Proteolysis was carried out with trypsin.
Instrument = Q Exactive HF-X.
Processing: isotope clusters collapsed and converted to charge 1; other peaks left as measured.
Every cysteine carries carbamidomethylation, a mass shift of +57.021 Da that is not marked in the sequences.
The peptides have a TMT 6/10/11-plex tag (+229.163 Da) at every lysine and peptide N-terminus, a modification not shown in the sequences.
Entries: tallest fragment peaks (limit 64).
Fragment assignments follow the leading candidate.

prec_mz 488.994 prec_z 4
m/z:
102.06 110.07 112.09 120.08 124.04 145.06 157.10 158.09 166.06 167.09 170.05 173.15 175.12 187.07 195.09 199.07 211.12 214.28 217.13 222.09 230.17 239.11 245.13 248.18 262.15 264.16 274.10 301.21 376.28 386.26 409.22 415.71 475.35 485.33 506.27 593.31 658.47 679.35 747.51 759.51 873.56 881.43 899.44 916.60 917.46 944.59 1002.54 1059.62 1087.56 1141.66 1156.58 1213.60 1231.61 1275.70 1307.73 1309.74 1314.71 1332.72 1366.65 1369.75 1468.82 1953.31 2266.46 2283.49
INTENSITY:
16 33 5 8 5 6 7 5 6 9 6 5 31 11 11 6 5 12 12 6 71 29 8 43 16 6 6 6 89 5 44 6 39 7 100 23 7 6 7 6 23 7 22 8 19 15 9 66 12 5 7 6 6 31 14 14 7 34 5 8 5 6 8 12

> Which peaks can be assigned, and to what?
y1 +R (175.12), y2 +S (262.15), y3 +F (409.22), y4 +P (506.27), y5 +S (593.31), b6++ (415.71), b7 +S (917.46), b9 +LG (1087.56), b11 +SG (1231.61), y1-NH3 (158.09), y2-NH3 (245.13), b7-H2O (899.44), b10-H2O (1156.58), b11-H2O (1213.60), int. SGE (274.10), imm(E) (102.06), imm(H) (110.07), imm(R-NH3) (112.09), imm(F) (120.08), whole tag (230.17)

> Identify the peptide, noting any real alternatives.
1. THSTSSSLGSGESPFSR (99%)

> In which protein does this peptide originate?
Protein NDRG3 (NDRG3, Q9UGV2), residues 329 to 345.

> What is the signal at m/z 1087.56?
mz=1087.56; ion=b9; description=the first 9 residues (THSTSSSLG), charge 1+

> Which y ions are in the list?
y1, y2, y3, y4 and y5.